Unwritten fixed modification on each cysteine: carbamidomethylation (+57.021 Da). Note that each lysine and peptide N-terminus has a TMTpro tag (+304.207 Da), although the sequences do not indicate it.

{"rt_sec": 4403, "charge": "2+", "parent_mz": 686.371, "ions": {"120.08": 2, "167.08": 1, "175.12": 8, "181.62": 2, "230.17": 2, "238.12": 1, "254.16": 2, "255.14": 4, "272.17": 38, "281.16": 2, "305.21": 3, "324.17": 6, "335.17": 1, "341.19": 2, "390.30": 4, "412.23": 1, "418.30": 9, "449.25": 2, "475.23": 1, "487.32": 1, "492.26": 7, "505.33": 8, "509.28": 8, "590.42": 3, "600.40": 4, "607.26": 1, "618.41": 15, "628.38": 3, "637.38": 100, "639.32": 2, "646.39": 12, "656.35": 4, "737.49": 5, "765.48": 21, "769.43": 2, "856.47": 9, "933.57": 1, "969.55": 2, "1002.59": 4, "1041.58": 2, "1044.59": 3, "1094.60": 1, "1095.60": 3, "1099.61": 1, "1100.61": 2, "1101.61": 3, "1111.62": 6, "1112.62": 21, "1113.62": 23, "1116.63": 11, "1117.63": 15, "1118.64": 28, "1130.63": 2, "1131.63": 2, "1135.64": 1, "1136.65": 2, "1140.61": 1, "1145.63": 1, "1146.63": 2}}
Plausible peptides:
* LSLFPAS[+79.9663]PR	confident, 99%
Intensity explained: 60% | Protein: Pleckstrin homology-like domain family A member 2 (PHLDA2, Q53GA4) | Taxon: Homo sapiens | Order not fixed by the main ion series: P5-A6
Assignments:
120.08	imm(F)
175.12	y1
254.16	y2-H2O
255.14	y2-NH3
272.17	y2
305.21	intact tag
341.19	y3-H3PO4
390.30	a1
412.23	y4-H3PO4
418.30	b1
487.32	b2-H2O
505.33	b2
509.28	y5-H3PO4
590.42	a3
600.40	b3-H2O
607.26	y5
618.41	b3
637.38	precursor-H3PO4^2+
656.35	y6-H3PO4
737.49	a4
765.48	b4
769.43	y7-H3PO4
856.47	y8-H3PO4
933.57	b6
1002.59	b7-H3PO4

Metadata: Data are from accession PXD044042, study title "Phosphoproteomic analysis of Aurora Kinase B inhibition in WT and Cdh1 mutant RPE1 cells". The sample originates from Homo sapiens. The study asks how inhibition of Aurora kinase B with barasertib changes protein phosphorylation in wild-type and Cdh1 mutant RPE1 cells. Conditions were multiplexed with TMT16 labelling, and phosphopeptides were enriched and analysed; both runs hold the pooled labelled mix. The sample: strain: RPE1; material: cells; tmt mix: wild type and Cdh1 mutant, barasertib and untreated. Enzyme: trypsin. The instrument in this experiment was Orbitrap Eclipse; ions were fragmented by HCD.